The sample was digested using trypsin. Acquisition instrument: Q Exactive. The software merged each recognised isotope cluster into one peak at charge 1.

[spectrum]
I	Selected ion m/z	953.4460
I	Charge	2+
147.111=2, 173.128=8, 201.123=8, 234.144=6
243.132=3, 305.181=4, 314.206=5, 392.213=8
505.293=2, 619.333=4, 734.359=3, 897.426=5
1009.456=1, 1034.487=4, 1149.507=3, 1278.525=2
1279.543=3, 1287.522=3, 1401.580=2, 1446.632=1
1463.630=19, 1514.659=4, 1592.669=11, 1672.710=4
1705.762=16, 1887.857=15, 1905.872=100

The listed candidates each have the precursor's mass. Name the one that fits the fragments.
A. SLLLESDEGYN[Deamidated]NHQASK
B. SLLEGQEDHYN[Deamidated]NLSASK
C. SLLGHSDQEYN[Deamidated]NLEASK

Answer B: SLLEGQEDHYN[Deamidated]NLSASK.

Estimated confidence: probable, 95%
What each peak is:
| m/z | ion |
|---|---|
| 1905.872 | prec |
| 1463.630 | y13 |
| 1705.762 | y15 |
| 1592.669 | y14 |
| 392.213 | y4 |
| 173.128 | a2 |
| 201.123 | b2 |
| 234.144 | y2 |
| 897.426 | y8 |
| 314.206 | b3 |
| 1034.487 | y9 |
| 1514.659 | b13 |
| 1672.710 | b15 |
| 305.181 | y3 |
| 619.333 | y6 |
| 1149.507 | y10 |
| 734.359 | y7 |
| 1287.522 | b11 |
| 243.132 | internal LE |
| 147.111 | y1 |
| 505.293 | y5 |
| 1401.580 | b12 |
| 1009.456 | b9 |